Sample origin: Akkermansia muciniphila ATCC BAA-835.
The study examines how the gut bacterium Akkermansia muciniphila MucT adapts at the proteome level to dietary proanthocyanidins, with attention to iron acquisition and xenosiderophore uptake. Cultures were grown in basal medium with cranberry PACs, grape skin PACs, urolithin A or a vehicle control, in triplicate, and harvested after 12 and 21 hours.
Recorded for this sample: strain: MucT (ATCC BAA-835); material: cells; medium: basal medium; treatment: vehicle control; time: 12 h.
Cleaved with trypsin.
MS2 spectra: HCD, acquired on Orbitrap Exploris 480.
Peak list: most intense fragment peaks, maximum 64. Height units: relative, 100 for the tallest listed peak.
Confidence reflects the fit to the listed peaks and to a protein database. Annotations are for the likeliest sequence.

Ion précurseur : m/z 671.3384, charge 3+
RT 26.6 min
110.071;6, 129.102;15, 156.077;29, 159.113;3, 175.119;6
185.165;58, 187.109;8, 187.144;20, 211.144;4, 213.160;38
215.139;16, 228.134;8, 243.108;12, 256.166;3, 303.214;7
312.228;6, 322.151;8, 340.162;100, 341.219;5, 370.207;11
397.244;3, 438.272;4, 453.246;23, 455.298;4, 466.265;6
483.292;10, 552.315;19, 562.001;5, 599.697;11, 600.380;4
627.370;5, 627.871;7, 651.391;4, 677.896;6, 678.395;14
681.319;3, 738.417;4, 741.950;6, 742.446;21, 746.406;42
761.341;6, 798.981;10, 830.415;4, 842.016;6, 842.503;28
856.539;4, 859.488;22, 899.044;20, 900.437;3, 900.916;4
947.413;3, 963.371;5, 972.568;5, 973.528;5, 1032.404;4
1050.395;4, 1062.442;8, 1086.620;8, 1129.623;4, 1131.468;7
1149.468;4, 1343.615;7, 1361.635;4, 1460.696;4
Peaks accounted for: 156.077 (y1); 243.108 (y2); 340.162 (y3); 453.246 (y4); 552.315 (y5); 651.391 (y6); 738.417 (y7); 900.437 (y17^2); 213.160 (b2); 312.228 (b3); 1361.635 (b13); 681.319 (b13^2); 1460.696 (b14); 322.151 (y3-18); 1343.615 (b13-18); 185.165 (a2); 159.113 (VS-28 internal); 187.109 (VS internal); 211.144 (IP internal); 397.244 (VIPS internal); 110.071 (H immonium)
Peptide call: VIVSMKEADGEDSVVIPSH
Est. probability: 0.99
Mods: none
Theoretical neutral mass: 2010.9932 Da
Matched intensity: 47%
Bond coverage: 9 of 18
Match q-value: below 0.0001
From protein: Bifunctional protein PyrR (pyrR, B2ULR4)
Protein positions: 159-177
Protein's organism: Akkermansia muciniphila
Observed mass: 2010.993 Da
Residues the ladder does not order: V1-I2, S4-D12